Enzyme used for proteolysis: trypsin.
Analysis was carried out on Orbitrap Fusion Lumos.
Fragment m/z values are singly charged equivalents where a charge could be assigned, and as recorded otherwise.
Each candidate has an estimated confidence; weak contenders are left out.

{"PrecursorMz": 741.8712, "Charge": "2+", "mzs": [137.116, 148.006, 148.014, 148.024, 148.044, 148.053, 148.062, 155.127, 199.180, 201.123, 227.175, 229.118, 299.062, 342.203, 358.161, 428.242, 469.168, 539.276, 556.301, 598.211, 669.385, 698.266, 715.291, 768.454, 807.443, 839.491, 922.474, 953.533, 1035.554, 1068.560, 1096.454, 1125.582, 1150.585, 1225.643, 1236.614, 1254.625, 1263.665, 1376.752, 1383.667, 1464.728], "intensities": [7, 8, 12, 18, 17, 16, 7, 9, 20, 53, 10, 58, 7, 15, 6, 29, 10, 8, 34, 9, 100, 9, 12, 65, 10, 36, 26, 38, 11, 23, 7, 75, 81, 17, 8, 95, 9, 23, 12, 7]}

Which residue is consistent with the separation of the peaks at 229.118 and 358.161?
The gap amounts to 129.043; the matching residue is glutamate (E) at residue mass 129.043.

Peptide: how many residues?
It has 13 residues.

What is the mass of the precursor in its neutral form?
Taking the proton mass 1.00728 off the m/z and then multiplying by 2 gives 1481.728 Da.

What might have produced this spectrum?
VEEGDNAVLQC(cam)LK(+8)
Probability: 99%
Other contenders: none found

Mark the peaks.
{"137.116": "y1-H2O", "155.127": "y1", "201.123": "a2", "229.118": "b2", "358.161": "b3", "428.242": "y3", "539.276": "y4-NH3", "556.301": "y4", "669.385": "y5", "698.266": "b7-NH3", "715.291": "b7", "768.454": "y6", "839.491": "y7", "953.533": "y8", "1068.560": "y9", "1125.582": "y10", "1236.614": "y11-H2O", "1254.625": "y11", "1383.667": "y12"}

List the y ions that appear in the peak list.
y1, y3, y4, y5, y6, y7, y8, y9, y10, y11 and y12.

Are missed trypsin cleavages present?
The peptide contains none.